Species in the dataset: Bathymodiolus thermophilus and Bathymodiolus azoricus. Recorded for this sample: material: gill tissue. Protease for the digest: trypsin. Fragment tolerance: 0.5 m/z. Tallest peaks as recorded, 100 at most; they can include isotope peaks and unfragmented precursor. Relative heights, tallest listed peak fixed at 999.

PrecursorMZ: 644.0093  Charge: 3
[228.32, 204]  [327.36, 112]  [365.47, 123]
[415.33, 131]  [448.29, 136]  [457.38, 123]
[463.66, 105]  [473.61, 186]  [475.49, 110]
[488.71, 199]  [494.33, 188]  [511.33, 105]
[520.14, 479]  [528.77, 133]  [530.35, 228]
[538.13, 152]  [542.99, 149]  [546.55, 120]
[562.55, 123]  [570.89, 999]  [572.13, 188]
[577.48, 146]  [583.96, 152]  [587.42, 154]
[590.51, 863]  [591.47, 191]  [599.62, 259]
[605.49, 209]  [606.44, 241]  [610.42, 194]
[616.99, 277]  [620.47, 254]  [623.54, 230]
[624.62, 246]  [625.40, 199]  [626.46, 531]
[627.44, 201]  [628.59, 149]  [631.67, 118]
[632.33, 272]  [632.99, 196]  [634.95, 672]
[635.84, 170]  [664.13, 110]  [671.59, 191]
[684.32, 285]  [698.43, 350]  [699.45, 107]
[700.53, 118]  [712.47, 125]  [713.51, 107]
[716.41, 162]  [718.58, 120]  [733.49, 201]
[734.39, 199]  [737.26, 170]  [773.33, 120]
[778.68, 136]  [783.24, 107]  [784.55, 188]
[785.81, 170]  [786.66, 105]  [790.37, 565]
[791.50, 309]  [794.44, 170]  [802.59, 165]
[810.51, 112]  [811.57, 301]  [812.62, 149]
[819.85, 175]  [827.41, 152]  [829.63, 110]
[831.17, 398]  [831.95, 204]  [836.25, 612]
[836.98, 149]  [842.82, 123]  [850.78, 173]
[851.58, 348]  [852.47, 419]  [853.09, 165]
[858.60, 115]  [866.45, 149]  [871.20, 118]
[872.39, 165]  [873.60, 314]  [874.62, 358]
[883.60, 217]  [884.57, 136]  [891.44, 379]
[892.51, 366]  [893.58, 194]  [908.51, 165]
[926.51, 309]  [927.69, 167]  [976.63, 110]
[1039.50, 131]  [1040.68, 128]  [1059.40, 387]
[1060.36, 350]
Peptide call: IQDIEVIDITGSGNNTLK (confidence 99%)
Mods: none; Backbone bonds with an ion: 9 of 17; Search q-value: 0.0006; Measured neutral mass: 1929.006 Da
Ions assigned: 570.89 = b10^2, 590.51 = b11-18^2, 836.25 = b16^2, 790.37 = y8, 520.14 = b9^2, 891.44 = y9, 698.43 = b6, 791.50 = y8 M+1, 926.51 = b8, 811.57 = b7, 616.99 = y12^2, 733.49 = y7, 671.59 = b13^2, 927.69 = b8 M+1, 812.62 = b7 M+1, 1039.50 = b9, 475.49 = y4, 699.45 = b6 M+1